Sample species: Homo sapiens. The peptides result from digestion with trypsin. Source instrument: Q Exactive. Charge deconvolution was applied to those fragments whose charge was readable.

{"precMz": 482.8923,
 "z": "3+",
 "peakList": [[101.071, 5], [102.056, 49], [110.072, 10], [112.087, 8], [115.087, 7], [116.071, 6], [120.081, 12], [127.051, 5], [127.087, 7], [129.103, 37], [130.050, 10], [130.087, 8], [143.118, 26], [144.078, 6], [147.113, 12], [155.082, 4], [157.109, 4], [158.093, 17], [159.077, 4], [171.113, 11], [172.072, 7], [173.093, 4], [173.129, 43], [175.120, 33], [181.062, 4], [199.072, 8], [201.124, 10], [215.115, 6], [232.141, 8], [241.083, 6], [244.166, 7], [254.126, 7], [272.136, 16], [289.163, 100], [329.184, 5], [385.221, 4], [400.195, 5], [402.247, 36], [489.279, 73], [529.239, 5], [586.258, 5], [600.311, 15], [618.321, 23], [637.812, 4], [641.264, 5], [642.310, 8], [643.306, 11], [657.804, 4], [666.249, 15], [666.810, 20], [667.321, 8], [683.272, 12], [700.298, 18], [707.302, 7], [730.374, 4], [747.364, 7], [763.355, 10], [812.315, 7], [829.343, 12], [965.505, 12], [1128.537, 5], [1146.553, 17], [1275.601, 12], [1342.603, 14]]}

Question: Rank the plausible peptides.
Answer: NGERQDEESLGGR [firm, 99%]

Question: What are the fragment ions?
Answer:
- 175.12: y1
- 232.14: y2
- 289.16: y3
- 402.25: y4
- 489.28: y5
- 618.32: y6
- 747.36: y7
- 1146.55: y10
- 1275.60: y11
- 666.81: y12(2+)
- 172.07: b2
- 700.30: b6
- 829.34: b7
- 157.11: y1-18
- 158.09: y1-17
- 215.12: y2-17
- 272.14: y3-17
- 385.22: y4-17
- 600.31: y6-18
- 1128.54: y10-18
- 657.80: y12-18(2+)
- 683.27: b6-17
- 812.32: b7-17
- 144.08: a2
- 143.12: internal LG-28
- 171.11: internal LG
- 173.13: internal SL-28
- 201.12: internal SL
- 400.20: internal RQD
- 529.24: internal ERQD
- 101.07: Q immonium
- 102.06: E immonium
- 112.09: R-17 immonium

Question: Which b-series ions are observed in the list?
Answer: b2, b6 and b7.

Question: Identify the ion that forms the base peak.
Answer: At m/z 289.163: y3, corresponding to the last 3 residues (GGR), charge 1+.